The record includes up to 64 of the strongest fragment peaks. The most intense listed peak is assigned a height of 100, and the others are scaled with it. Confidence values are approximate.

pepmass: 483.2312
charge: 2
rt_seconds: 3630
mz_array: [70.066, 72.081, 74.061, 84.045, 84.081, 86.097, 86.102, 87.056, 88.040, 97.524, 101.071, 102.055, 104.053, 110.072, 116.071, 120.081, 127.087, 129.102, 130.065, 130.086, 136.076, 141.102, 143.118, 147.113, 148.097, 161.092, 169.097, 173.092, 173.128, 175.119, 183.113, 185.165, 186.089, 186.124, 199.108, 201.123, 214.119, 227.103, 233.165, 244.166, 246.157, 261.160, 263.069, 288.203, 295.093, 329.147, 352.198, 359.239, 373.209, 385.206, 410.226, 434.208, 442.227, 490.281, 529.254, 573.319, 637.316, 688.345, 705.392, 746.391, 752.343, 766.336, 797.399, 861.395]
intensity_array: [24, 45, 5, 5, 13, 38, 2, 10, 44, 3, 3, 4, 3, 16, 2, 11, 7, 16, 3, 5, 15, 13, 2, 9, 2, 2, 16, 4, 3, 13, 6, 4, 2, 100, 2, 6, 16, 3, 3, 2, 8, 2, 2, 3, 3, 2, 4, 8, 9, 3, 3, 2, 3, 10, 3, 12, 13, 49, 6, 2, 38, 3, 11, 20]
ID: NVDM[Oxidation]MLAR
P(correct): 95%
Mods: oxidation on M4
Precursor error: +0.9 ppm
Matched intensity: 59%
Cleavages seen: 6 of 7
Measured neutral mass: 964.448 Da
Residues the ladder does not order: N1-V2
Fragment annotation:
186.12 a2
688.35 y6-CH4SO
72.08 V immonium
88.04 D immonium
752.34 y6
86.10 L/I immonium
214.12 b2
175.12 y1
637.32 y5
573.32 y5-CH4SO
87.06 a1
490.28 y4
246.16 y2
359.24 y3
104.05 M immonium
329.15 b3
263.07 internal DM[Oxidation]

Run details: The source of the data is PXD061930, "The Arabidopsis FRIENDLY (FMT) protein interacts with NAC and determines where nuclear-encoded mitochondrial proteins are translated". Organism of origin: Arabidopsis thaliana. The sample: material: seedlings; time: 8 days growth, 6 h biotin labelling; medium: liquid medium; extract: streptavidin-purified biotinylated proteins, on-bead trypsin digest. Enzyme: trypsin. MS instrument: Q Exactive Plus.